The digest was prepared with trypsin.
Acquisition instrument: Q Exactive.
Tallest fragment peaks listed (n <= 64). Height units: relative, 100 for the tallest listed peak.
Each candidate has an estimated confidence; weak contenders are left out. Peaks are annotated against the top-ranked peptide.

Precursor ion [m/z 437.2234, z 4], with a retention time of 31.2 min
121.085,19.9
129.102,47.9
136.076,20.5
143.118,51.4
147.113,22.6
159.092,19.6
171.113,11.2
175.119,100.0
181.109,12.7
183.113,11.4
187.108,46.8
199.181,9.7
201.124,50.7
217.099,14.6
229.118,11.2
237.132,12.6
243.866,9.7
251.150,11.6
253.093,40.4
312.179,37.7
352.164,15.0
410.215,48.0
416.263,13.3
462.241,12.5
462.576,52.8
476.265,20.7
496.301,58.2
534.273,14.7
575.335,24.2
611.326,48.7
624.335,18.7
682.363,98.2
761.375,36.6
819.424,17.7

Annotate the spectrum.
y1 +R = 175.12; y2 +H = 312.18; y4 +AI = 496.30; y5 +D = 611.33; y6 +A = 682.36; y7 +H = 819.42; y7^2 = 410.22; y11^2 = 624.34; y12^3 +H = 462.24; internal VT-H2O = 183.11; internal VT = 201.12; internal LH = 251.15; internal HD = 253.09; internal DVH = 352.16

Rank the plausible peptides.
FDVHDVTLHADAIHR (confidence 99%)